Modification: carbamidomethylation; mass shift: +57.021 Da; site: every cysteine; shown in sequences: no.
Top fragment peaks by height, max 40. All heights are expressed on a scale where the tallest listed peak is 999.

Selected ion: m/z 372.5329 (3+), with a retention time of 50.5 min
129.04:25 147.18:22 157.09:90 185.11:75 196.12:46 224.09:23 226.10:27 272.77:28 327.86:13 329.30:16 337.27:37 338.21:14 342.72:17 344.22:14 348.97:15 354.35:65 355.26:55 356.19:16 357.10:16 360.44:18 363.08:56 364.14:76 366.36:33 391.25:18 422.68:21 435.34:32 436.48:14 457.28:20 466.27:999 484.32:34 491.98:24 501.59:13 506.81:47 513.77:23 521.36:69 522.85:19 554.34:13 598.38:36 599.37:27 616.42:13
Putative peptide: AISGGADFIHK (0.99)
Source protein: Mannosyl-glycoprotein endo-beta-N-acetylglucosamidase (NWMN_1667, A0A0H3KH72); Organism: Staphylococcus aureus; Precursor neutral mass: 1114.577 Da; Residues the ladder does not order: A1-I2, G4-A6, D7-H10
Identified fragments:
* 147.18 = y1
* 157.09 = a2
* 185.11 = b2
* 422.68 = y8++
* 457.28 = b6
* 466.27 = y9++

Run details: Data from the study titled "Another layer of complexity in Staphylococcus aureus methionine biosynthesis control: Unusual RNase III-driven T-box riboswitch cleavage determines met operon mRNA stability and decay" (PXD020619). The biological material was derived from Staphylococcus aureus subsp. aureus str. Newman. Proteins were subjected to digestion with trypsin. Fragmentation technique: CID. Expect fragment mass errors of up to 0.5 m/z.